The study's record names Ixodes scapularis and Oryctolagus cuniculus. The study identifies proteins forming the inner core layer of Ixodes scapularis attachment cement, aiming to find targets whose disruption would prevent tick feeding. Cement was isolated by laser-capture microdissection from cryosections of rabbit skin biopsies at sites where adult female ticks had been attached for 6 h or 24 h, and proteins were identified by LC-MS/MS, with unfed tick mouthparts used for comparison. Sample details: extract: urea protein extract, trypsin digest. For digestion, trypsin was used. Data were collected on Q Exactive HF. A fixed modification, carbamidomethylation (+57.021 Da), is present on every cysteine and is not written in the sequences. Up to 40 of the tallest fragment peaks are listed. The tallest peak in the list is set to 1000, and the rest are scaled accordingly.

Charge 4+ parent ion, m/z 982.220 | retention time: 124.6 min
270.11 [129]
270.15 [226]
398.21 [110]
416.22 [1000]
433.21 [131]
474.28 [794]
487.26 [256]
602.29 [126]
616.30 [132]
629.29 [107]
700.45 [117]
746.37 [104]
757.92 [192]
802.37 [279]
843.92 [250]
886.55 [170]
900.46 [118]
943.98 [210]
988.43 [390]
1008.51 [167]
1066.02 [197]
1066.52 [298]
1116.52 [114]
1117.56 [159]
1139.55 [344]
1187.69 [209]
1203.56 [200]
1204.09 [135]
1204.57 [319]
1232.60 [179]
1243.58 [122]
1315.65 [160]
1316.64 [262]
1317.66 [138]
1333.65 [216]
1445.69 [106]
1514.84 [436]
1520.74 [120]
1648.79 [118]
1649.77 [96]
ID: LSLDLYGHAFDTWEFDESILQELSKGEGEEAPGDK, probability 99%
Modifications: none | Molecular formula: C175H257N41O62 | Calculated monoisotopic mass: 3924.8218 Da
Assignments: internal PGD 270.11; y4-18 398.21; y4 416.22; y5 487.26; y12(2+) 602.29; y6 616.30; y8 802.37; y16(2+) 843.92; y17(2+) 900.46; y18(2+) 943.98; y10 988.43; y19(2+) 1008.51; y20(2+) 1066.02; y20(2+) M+1 1066.52; y11 1116.52; b10 1117.56; y21(2+) 1139.55; y12 1203.56; y22(2+) 1204.09; b11 1232.60; b12-18 1315.65; y13 1316.64; b12 1333.65; y14 1445.69; b14 1648.79